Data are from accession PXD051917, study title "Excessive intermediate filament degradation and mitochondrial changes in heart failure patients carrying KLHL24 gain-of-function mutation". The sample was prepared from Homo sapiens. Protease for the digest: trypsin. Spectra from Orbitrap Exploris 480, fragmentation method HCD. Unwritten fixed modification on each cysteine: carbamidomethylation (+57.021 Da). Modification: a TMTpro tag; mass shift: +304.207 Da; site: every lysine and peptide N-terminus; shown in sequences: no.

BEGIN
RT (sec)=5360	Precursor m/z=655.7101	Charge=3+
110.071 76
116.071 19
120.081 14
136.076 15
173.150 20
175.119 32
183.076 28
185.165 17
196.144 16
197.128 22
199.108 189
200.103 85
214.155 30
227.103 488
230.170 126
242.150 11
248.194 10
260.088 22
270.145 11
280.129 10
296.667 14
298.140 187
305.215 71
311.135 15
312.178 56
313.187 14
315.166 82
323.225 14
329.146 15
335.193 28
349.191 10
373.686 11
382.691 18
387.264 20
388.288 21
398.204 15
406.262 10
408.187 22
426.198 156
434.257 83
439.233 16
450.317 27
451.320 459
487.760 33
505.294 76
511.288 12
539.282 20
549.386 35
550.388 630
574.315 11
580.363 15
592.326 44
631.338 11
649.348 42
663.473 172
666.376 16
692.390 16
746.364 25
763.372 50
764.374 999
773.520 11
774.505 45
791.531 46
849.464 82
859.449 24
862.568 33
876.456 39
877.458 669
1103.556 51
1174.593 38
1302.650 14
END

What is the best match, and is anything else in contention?
EASGDLPEAQIVK (99%)

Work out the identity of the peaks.
764.374 is b5; 877.458 is b6; 550.388 is y2; 227.103 is int(PE); 451.320 is y1; 199.108 is int(PE-28); 298.140 is int(PEA); 663.473 is y3; 426.198 is int(PEAQ); 200.103 is int(AQ); 434.257 is b1; 849.464 is a6; 505.294 is b2; 305.215 is cleaved tag; 1103.556 is b8; 791.531 is y4; 774.505 is y4-17; 592.326 is b3; 649.348 is b4; 1174.593 is b9; 862.568 is y5; 214.155 is int(QI-28); 746.364 is b5-18; 859.449 is b6-18; 260.088 is int(SGD); 539.282 is int(PEAQI); 311.135 is int(EAQ-18); 329.146 is int(EAQ); 1302.650 is b10; 313.187 is int(AQI); 631.338 is b4-18; 773.520 is y4-18; 242.150 is int(QI); 574.315 is b3-18; 406.262 is a1; 280.129 is int(PEA-18)